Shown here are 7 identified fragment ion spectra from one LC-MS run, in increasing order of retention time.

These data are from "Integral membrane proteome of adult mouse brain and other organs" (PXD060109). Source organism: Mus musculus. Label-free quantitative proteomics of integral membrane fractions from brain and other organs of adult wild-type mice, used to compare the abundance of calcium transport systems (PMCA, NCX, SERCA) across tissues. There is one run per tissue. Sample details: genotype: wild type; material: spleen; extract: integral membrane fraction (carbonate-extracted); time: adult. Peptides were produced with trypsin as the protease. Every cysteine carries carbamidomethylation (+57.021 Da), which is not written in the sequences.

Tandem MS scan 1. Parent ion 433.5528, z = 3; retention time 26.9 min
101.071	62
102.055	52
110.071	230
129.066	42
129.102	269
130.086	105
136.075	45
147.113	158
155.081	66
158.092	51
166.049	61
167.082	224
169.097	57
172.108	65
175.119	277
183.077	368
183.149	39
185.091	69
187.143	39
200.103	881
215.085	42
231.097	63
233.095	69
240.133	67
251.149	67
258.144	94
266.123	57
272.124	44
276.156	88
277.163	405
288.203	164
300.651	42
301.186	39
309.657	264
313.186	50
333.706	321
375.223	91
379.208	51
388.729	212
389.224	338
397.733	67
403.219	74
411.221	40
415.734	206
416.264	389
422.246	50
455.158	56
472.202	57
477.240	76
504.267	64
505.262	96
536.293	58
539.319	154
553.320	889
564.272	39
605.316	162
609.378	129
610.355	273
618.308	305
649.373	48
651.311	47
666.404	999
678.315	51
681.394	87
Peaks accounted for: 175.119 y1, 477.240 y4, 564.272 y5, 678.315 y6, 169.097 b2, 158.092 y1-NH3, 101.071 Q immonium
Putative peptide: APVPGAQNSSQSR (0.90)
Likely co-fragmented peptide: AQLHQLR, 2+, precursor 433.25. Ions: 200.103 b2, 288.203 y2, 313.186 b3, 416.264 y3, 553.320 y4, 666.404 y5

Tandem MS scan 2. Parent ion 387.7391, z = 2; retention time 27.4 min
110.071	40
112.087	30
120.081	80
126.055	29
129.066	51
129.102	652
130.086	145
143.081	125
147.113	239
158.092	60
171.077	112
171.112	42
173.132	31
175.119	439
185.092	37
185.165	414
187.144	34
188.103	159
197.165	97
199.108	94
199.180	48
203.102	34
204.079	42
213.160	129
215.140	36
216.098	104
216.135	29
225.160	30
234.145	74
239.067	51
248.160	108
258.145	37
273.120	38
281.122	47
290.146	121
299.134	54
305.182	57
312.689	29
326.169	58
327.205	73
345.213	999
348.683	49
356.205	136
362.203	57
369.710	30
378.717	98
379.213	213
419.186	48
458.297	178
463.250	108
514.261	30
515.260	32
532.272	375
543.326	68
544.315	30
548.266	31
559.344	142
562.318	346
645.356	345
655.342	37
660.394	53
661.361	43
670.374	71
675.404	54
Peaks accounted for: 147.113 y1, 234.145 y2, 305.182 y3, 362.203 y4, 463.250 y5, 562.318 y6, 675.404 y7, 213.160 b2, 129.102 y1-H2O, 130.086 y1-NH3, 216.135 y2-H2O, 185.165 a2, 216.098 internal GAS, 258.145 internal VTG
Putative peptide: VIVTGASK (0.99)

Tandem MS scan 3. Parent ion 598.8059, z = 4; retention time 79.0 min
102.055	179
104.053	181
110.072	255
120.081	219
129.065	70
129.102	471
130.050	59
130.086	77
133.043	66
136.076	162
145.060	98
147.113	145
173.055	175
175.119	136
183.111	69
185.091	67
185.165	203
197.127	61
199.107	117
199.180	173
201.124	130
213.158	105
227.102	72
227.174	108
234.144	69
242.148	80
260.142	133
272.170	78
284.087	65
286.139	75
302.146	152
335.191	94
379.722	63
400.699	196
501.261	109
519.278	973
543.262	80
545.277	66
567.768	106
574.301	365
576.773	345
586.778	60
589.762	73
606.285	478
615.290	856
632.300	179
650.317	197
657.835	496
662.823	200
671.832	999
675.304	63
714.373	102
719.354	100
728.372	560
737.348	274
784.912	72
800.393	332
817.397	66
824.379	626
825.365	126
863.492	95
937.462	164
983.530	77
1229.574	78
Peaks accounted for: 147.113 y1, 234.144 y2, 335.191 y3, 519.278 y5, 260.142 y5^2+, 650.317 y6, 737.348 y7, 824.379 y8, 937.462 y9, 286.139 b8^3+, 543.262 b10^2+, 586.778 b11^2+, 1229.574 b12, 615.290 b12^2+, 671.832 b13^2+, 728.372 b14^2+, 784.912 b15^2+, 129.102 y1-H2O, 130.086 y1-NH3, 501.261 y5-H2O, 632.300 y6-H2O, 606.285 b12-H2O^2+, 662.823 b13-H2O^2+, 145.060 internal SG, 183.111 internal LS-H2O, 185.091 internal PS, 199.180 internal IL-CO, 201.124 internal LS, 227.174 internal IL, 104.053 M immonium, 110.072 H immonium
Putative peptide: KTDLSSHSQTSGILLSSMPSTSK (0.99)

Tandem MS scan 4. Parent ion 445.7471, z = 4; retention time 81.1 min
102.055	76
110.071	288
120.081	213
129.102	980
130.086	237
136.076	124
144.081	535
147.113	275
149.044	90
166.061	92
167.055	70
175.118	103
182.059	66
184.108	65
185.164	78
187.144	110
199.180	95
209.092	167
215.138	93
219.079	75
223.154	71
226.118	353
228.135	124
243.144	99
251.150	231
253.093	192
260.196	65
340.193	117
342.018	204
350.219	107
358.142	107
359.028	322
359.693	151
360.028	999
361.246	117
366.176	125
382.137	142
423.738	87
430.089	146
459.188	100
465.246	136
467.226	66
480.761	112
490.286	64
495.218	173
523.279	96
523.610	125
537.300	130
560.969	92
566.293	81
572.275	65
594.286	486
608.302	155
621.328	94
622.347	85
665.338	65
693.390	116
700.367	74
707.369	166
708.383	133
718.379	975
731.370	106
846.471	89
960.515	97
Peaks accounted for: 147.113 y1, 260.196 y2, 361.246 y3, 490.286 y4, 621.328 y5, 718.379 y6, 359.693 y6^2+, 846.471 y7, 423.738 y7^2+, 960.515 y8, 480.761 y8^2+, 537.300 y9^2+, 523.279 y13^3+, 560.969 y14^3+, 350.219 b3, 465.246 b4, 594.286 b5, 707.369 b6, 129.102 y1-H2O, 130.086 y1-NH3, 700.367 y6-H2O, 185.164 a2, 566.293 a5, 358.142 internal PME, 366.176 internal LHD, 382.137 internal HDE, 459.188 internal PMET, 495.218 internal LHDE, 572.275 internal PMETL, 102.055 E immonium, 110.071 H immonium, 523.610 y13^3+ M+1
Putative peptide: VLHDEILNKPMETLK (0.99)

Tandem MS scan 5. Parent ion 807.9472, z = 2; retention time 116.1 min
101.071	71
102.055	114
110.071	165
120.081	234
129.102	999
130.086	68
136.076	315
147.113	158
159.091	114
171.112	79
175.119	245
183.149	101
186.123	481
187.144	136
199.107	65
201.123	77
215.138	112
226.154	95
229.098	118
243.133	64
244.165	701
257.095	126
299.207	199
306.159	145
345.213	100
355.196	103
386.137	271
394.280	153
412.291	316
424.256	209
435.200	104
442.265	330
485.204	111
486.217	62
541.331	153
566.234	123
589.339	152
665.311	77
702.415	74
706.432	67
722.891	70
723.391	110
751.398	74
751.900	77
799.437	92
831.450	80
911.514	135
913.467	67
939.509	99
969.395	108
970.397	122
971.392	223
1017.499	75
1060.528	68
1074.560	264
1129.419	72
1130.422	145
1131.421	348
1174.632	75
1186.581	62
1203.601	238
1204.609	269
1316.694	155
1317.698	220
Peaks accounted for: 147.113 y1, 244.165 y2, 345.213 y3, 442.265 y4, 589.339 y5, 702.415 y6, 831.450 y7, 1074.560 y9, 1203.601 y10, 1316.694 y11, 722.891 y12^2+, 751.398 y13^2+, 171.112 b2, 299.207 b3, 412.291 b4, 541.331 b5, 913.467 b8, 129.102 y1-H2O, 130.086 y1-NH3, 226.154 y2-H2O, 424.256 y4-H2O, 1186.581 y10-NH3, 394.280 b4-H2O, 799.437 precursor-NH3^2+, 102.055 E immonium, 120.081 F immonium, 159.091 W immonium, 723.391 y12^2+ M+1, 751.900 y13^2+ M+1, 1204.609 y10 M+1, 1317.698 y11 M+1
Putative peptide: IGKLEGWELFPTPK (0.99)

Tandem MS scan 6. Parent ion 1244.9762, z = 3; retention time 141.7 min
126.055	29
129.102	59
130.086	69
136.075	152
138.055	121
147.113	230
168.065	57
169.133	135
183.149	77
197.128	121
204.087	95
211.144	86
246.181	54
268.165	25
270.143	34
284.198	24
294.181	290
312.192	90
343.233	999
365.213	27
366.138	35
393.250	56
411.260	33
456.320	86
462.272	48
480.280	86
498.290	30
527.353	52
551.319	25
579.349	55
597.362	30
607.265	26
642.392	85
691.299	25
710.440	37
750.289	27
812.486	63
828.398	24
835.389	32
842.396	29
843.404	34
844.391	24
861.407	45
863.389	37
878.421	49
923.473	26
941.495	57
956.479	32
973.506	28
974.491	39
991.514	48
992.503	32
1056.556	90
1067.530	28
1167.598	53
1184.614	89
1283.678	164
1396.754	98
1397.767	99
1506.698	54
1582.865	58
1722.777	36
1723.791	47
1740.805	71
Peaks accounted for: 147.113 y1, 246.181 y2, 343.233 y3, 456.320 y4, 527.353 y5, 642.392 y6, 812.486 y8, 1056.556 y10, 1184.614 y11, 1283.678 y12, 1396.754 y13, 1582.865 y15, 607.265 b5, 878.421 b8, 991.514 b9, 1506.698 b14, 1740.805 b16, 129.102 y1-H2O, 130.086 y1-NH3, 462.272 y9-H2O^2+, 1167.598 y11-NH3, 691.299 b6-NH3, 861.407 b8-NH3, 973.506 b9-H2O, 974.491 b9-NH3, 1722.777 b16-H2O, 1723.791 b16-NH3, 169.133 internal PV-CO, 183.149 internal PL-CO, 197.128 internal PV, 211.144 internal PL, 284.198 internal GLL, 294.181 internal PLT-H2O, 312.192 internal PLT, 411.260 internal PLTV, 498.290 internal PLTVS, 597.362 internal PLTVSV, 136.075 Y immonium, 1397.767 y13 M+1
Putative peptide: YTLNDTGLLGDDVEYAPLTVSVIVQDEGIDAIPVK (0.99)

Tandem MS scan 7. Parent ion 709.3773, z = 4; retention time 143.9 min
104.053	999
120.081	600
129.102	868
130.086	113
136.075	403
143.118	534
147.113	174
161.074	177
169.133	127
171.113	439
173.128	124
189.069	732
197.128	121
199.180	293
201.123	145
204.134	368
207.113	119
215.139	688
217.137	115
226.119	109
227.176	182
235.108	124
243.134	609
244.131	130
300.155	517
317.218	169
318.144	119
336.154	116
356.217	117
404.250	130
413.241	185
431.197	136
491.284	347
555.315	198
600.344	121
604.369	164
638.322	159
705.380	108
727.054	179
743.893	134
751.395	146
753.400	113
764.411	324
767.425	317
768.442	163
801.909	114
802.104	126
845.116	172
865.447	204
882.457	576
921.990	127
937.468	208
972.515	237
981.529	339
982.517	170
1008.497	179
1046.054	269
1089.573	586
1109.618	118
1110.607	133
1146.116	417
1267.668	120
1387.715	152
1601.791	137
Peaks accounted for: 147.113 y1, 204.134 y2, 317.218 y3, 404.250 y4, 491.284 y5, 604.369 y6, 767.425 y7, 882.457 y8, 981.529 y9, 1109.618 y10, 555.315 y10^2+, 1387.715 y12, 743.893 y13^2+, 1601.791 y14, 865.447 y15^2+, 921.990 y16^2+, 972.515 y17^2+, 1046.054 y18^2+, 1089.573 y19^2+, 1146.116 y20^2+, 764.411 y20^3+, 802.104 y21^3+, 845.116 y22^3+, 189.069 b2, 431.197 b4, 129.102 y1-H2O, 130.086 y1-NH3, 161.074 a2, 143.118 internal GI-CO, 171.113 internal GI, 173.128 internal LS-CO, 197.128 internal TI-H2O, 199.180 internal IL-CO, 201.123 internal LS, 207.113 internal SF-CO, 215.139 internal TI, 227.176 internal IL, 235.108 internal SF, 243.134 internal IE, 244.131 internal KD, 300.155 internal GIE, 318.144 internal SFT-H2O, 336.154 internal SFT, 356.217 internal IEI, 413.241 internal GIEI, 104.053 M immonium, 120.081 F immonium, 136.075 Y immonium
Putative peptide: MGIEILSFTIKDVYDKVDYLSSLGK (0.99)